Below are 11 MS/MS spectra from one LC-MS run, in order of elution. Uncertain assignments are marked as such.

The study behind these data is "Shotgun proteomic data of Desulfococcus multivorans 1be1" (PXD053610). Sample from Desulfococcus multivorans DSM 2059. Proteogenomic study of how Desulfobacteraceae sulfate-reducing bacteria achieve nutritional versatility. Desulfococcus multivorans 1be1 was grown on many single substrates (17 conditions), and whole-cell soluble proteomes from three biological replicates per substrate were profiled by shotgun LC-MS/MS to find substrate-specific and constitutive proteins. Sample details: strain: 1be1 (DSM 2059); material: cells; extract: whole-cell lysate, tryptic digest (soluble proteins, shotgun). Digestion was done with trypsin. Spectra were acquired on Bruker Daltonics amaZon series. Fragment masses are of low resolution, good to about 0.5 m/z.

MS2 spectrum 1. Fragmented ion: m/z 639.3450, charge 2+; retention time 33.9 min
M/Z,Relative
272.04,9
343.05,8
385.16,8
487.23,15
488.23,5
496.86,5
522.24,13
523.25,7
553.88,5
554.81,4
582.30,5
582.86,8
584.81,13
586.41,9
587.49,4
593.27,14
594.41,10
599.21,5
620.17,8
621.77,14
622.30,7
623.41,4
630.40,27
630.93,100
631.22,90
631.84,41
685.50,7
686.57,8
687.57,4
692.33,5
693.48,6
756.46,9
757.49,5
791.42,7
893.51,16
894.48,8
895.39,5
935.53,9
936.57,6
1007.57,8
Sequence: NGNVHAVVGSAPR (99%)
Modifications: none | Error: +9.2 ppm | Protein's organism: Desulfococcus multivorans
Annotation: y2 = 272.04, y5 = 487.23, y6 = 586.41, y7 = 685.50, y8 = 756.46, y9 = 893.51, y10 2+ = 496.86, y11 2+ = 553.88, y12 2+ = 582.30, b4 = 385.16, b5 = 522.24, b6 = 593.27, b7 = 692.33, b8 = 791.42, b10 = 935.53, p-H2O 2+ = 630.40, p-NH3 2+ = 631.22, y5 isotope = 488.23, y6 isotope = 587.49, y8 isotope = 757.49, y9 isotope = 894.48, b10 isotope = 936.57

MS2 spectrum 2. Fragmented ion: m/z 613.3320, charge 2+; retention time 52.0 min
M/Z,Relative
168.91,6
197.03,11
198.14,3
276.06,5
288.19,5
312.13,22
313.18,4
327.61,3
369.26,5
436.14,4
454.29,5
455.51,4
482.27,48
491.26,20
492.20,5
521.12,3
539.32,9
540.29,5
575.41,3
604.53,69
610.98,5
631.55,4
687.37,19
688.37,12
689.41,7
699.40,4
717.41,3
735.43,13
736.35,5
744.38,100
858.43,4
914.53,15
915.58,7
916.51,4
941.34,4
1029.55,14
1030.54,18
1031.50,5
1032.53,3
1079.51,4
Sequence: PVDGLGPVSQEK (99%)
Modifications: none | Error: +11.8 ppm | Protein's organism: Desulfococcus multivorans
Annotation: y2 = 276.06, y4 = 491.26, y6 = 687.37, y7 = 744.38, y9 = 914.53, y10 = 1029.55, b2 = 197.03, b3 = 312.13, b4 = 369.26, b5 = 482.27, b6 = 539.32, b8 = 735.43, b11 = 1079.51, b8-H2O = 717.41, a5 = 454.29, p-H2O 2+ = 604.53, y4 isotope = 492.20, b8 isotope = 736.35, y9 isotope = 915.58

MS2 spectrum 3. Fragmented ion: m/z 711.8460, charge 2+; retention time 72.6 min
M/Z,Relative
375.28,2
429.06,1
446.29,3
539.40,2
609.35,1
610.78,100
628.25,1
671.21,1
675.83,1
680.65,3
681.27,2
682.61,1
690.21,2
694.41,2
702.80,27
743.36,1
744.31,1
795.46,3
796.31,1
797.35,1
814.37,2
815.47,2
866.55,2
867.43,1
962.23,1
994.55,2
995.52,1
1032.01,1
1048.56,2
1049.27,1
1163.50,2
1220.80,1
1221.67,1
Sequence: TTPEGAAN[+0.9840]AYADLK (98%)
Modifications: deamidation on N8 | Error: +7.0 ppm | Protein's organism: Desulfococcus multivorans
Annotation: y3 = 375.28, y4 = 446.29, y5 = 609.35, y7 = 795.46, y10 = 994.55, y12 2+ = 610.78, b8 = 743.36, b9 = 814.37, b11 = 1048.56, b12 = 1163.50, p-H2O 2+ = 702.80, y7 isotope = 796.31, y10 isotope = 995.52

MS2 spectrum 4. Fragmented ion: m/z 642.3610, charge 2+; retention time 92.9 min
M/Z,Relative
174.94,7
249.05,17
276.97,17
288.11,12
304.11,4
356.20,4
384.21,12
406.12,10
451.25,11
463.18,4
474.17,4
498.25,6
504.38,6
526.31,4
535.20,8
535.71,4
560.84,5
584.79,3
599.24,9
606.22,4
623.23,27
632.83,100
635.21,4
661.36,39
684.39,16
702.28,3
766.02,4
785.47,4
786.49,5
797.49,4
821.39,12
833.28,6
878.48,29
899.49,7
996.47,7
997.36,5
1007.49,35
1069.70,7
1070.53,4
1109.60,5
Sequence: NVGINTPLGLER via the M+1 peak (99%)
Modifications: none | Protein's organism: Desulfococcus multivorans
Annotation: y2 = 304.11, y4 = 474.17, y6 = 684.39, y7 = 785.47, y8 = 899.49, y10 = 1069.70, y10 2+ = 535.20, y11 2+ = 584.79, b4 = 384.21, b5 = 498.25, b6 = 599.24, y10-H2O 2+ = 526.31, a4 = 356.20, p-H2O 2+ = 632.83, y10 isotope = 1070.53

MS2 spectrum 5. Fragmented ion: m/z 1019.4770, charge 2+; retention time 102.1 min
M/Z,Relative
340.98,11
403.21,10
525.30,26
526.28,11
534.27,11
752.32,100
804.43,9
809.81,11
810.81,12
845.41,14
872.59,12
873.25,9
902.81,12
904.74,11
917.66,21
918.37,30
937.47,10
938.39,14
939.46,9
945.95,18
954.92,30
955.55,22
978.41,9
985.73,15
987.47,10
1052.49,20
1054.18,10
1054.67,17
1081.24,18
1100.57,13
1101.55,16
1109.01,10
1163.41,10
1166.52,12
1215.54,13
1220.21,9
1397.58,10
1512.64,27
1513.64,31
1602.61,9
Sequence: SFIADC[+57.0215]KDDITMDLAHGK via the M+1 peak (99%)
Modifications: carbamidomethylation on C6 | Protein's organism: Desulfococcus multivorans
Annotation: y5 = 525.30, y8 = 872.59, y10 = 1100.57, y11 = 1215.54, y13 2+ = 752.32, y14 2+ = 809.81, y15 2+ = 845.41, b5 = 534.27, b8 = 937.47, b9 = 1052.49, b12 = 1397.58, b13 = 1512.64, b16 2+ = 917.66, b17 2+ = 945.95, b7-H2O = 804.43, y5 isotope = 526.28, b13 isotope = 1513.64

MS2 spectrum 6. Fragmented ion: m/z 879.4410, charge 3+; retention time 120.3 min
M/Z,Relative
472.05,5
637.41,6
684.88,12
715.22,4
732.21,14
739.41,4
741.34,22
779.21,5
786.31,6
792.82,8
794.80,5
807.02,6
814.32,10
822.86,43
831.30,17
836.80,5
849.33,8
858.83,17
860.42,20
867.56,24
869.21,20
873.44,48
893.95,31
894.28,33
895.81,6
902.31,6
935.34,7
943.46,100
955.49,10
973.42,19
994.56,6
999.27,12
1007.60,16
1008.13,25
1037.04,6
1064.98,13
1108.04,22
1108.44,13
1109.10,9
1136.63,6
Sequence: ESGFSNQVAAYIPVSGGTASSDVVHR via the M+1 peak (90%)
Modifications: none | Protein's organism: Desulfococcus multivorans
Annotation: y14 2+ = 684.88, y15 2+ = 741.34, y16 2+ = 822.86, y17 2+ = 858.83, y18 2+ = 894.28, y19 2+ = 943.46, y20 2+ = 1007.60, y21 2+ = 1064.98, y22 2+ = 1108.04, b8 = 849.33, b8-H2O = 831.30, b9-H2O = 902.31, b10-H2O = 973.42, b11-H2O = 1136.63, b7-H2O or b14 2+ = 732.21, p-H2O 3+ = 873.44

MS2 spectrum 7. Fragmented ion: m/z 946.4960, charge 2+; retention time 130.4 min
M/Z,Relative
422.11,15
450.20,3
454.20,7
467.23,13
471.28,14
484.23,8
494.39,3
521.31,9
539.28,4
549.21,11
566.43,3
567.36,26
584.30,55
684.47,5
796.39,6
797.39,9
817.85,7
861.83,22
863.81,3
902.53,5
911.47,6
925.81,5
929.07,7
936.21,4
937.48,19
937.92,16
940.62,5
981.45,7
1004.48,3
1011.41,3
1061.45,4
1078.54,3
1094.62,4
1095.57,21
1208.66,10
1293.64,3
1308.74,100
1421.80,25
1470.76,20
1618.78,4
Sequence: AVSNVLPN[+0.9840]GQLNYVFQK (98%)
Modifications: deamidation on N8 | Error: -3.4 ppm | Protein's organism: Desulfococcus multivorans
Annotation: y3 = 422.11, y4 = 521.31, y5 = 684.47, y7 = 911.47, y9 2+ = 549.21, y11 = 1308.74, y12 = 1421.80, y14 2+ = 817.85, y15 2+ = 861.83, b5 = 471.28, b6 = 584.30, b8 = 796.39, b10 = 981.45, b11 = 1094.62, b12 = 1208.66, b14 = 1470.76, y9-H2O = 1078.54, b5-NH3 = 454.20, b6-H2O = 566.43, b6-NH3 = 567.36, p-H2O 2+ = 937.48

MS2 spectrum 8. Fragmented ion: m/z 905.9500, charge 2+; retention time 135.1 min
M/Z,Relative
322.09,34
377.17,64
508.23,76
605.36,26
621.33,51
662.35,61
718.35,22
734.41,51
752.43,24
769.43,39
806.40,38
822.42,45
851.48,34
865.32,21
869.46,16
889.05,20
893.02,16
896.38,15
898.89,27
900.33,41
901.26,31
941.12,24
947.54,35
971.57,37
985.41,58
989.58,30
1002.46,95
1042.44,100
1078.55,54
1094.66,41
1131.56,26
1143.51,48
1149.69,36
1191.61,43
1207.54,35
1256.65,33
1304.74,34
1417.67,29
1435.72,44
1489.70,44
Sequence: QVDVLLTGYC[+57.0215]GPN[+0.9840]AFR (90%)
Modifications: carbamidomethylation on C10 and deamidation on N13 | Error: +7.4 ppm | Protein's organism: Desulfococcus multivorans
Annotation: y2 = 322.09, y4 = 508.23, y5 = 605.36, y6 = 662.35, y7 = 822.42, y8 = 985.41, y9 = 1042.44, y10 = 1143.51, y11 = 1256.65, b7 = 769.43, b9 = 989.58, b10 = 1149.69, b14 = 1489.70, b7-NH3 = 752.43, b10-H2O = 1131.56

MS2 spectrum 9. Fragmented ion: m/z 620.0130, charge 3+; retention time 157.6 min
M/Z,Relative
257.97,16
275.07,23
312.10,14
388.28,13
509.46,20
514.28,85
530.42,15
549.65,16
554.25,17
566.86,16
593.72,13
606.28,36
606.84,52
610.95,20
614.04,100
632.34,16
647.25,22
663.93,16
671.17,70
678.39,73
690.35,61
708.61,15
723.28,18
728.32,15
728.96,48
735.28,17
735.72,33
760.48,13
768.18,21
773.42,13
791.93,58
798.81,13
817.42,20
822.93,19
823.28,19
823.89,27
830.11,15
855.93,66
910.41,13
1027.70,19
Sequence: VLVSDNLGEIGIQMLQK via the M+1 peak (98%)
Modifications: none | Protein's organism: Desulfococcus multivorans
Annotation: y2 = 275.07, y3 = 388.28, y5 = 647.25, y6 = 760.48, y7 = 817.42, y9 2+ = 530.42, y14 2+ = 773.42, y15 2+ = 822.93, b3 = 312.10, b5 = 514.28, b12 2+ = 606.28, b14 2+ = 735.72, b15 2+ = 791.93, b16 2+ = 855.93, b7-H2O = 723.28, b11 2+ or y10-H2O 2+ = 549.65, p-H2O 3+ = 614.04

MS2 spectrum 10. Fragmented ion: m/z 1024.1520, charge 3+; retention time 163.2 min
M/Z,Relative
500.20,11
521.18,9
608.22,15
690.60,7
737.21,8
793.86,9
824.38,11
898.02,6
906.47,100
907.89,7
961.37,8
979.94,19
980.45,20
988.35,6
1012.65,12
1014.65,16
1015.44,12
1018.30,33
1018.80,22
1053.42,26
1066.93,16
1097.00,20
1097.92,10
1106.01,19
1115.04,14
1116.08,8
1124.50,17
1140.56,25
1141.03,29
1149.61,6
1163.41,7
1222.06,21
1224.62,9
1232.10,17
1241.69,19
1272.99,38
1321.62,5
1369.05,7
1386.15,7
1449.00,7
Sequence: EAVNLTYSSFFPPTHVQSQLSESWC[+57.0215]R (99%)
Modifications: carbamidomethylation on C25 | Error: +1.7 ppm | Protein's organism: Desulfococcus multivorans
Annotation: y3 = 521.18, y4 = 608.22, y5 = 737.21, y6 = 824.38, y11 2+ = 690.60, y15 2+ = 906.47, y16 2+ = 980.45, y17 2+ = 1053.42, y18 2+ = 1097.00, y19 2+ = 1141.03, y20 2+ = 1222.06, y21 2+ = 1272.99, y23 2+ = 1386.15, b20 2+ = 1124.50, b22 2+ = 1232.10, b24 2+ = 1369.05, b25 2+ = 1449.00, b11-H2O = 1241.69, b20-H2O 2+ = 1115.04, p-H2O 3+ = 1018.30

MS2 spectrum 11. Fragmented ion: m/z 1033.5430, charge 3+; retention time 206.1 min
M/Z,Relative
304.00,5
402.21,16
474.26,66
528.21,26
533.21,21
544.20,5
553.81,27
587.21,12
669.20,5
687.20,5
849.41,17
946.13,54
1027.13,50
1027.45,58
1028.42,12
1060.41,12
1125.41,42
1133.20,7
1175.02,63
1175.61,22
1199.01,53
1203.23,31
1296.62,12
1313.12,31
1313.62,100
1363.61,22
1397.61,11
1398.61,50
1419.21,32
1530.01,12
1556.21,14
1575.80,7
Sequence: FPQTPVYPAIN[+0.9840]TMFIGVDKEVGIFEER (45%); else FPQTPVYPAINTMFIGVDKEVGIFEER via the M+1 peak (45%); else something else (10%)
Protein's organism: Desulfococcus multivorans
Annotation, assuming the first: y2 = 304.00, y7 = 849.41, y9 2+ = 553.81, y23 2+ = 1313.12, y24 2+ = 1363.61, b4 = 474.26, b20 2+ = 1125.41, b21 2+ = 1175.02, b25 2+ = 1398.61, p-H2O 3+ = 1027.45